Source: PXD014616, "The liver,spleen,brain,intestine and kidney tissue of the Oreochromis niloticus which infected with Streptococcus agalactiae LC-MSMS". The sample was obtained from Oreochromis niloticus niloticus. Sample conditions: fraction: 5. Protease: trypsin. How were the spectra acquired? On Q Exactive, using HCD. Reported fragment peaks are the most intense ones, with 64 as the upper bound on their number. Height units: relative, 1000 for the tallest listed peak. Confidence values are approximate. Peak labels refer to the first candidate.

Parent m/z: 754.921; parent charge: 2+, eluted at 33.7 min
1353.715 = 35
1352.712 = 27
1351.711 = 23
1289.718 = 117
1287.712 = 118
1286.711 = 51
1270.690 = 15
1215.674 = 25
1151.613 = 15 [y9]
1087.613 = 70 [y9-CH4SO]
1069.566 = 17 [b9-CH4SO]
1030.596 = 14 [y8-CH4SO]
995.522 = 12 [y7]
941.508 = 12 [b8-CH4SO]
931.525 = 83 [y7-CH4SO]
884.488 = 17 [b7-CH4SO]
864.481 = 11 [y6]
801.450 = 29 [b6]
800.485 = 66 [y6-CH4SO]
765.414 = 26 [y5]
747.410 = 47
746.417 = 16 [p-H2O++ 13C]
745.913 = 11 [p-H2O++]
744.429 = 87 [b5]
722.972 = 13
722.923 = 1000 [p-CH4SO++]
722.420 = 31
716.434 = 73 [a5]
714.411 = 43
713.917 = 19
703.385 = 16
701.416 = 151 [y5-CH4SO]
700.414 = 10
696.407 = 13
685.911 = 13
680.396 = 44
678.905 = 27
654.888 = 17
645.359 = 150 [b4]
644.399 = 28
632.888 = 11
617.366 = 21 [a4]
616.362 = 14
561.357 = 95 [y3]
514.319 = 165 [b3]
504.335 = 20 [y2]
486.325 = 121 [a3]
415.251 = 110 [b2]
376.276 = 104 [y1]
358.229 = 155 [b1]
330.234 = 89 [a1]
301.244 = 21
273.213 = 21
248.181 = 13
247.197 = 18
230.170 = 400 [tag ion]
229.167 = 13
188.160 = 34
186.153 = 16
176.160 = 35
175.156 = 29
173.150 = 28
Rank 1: [TMT6plex]-QGVMVGM[Oxidation]GQK[TMT6plex]
Confidence: 99%
Modified residues: a TMT 6/10/11-plex tag on the N-terminus, oxidation on M7 and a TMT 6/10/11-plex tag on K10
Chemical formula: C58[13C]8H115N15[15N]2O18S2
Bond coverage: 9 of 9
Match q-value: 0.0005
Neutral mass: 1507.827 Da
Peptide ends: one end was not made by the enzyme
Residues whose order the peaks leave open: none